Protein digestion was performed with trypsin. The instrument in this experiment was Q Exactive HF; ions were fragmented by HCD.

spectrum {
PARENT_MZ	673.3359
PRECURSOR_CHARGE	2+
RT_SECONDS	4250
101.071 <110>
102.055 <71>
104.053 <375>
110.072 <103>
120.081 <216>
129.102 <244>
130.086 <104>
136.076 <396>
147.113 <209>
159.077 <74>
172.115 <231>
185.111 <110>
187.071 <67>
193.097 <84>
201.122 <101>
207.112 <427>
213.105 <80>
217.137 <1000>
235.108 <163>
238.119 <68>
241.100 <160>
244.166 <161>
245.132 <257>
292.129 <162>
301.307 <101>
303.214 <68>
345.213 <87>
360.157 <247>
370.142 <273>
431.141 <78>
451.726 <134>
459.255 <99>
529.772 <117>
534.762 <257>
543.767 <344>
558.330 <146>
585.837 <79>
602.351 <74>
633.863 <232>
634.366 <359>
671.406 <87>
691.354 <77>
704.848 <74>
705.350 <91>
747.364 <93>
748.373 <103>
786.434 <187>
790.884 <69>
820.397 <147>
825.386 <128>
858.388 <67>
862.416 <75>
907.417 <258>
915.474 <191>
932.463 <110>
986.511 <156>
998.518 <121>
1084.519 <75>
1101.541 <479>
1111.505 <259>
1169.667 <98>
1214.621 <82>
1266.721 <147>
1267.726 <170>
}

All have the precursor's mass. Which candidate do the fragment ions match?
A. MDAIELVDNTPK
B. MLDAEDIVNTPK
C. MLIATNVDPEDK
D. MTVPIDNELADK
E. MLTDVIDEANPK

Candidate B. b and y ions matched to peaks: 7 for A, 13 for B, 5 for C, 3 for D and 5 for E.

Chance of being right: 99%
Peak assignments: 217.14 is a2, 1101.54 is y10, 104.05 is M immonium, 245.13 is b2, 360.16 is b3, 129.10 is y1-H2O, 147.11 is y1, 915.47 is y8, 786.43 is y7, 244.17 is y2, 986.51 is y9, 558.33 is y5, 130.09 is y1-NH3, 459.26 is y4, 671.41 is y6, 345.21 is y3, 1214.62 is y11, 431.14 is internal DAED, 102.06 is E immonium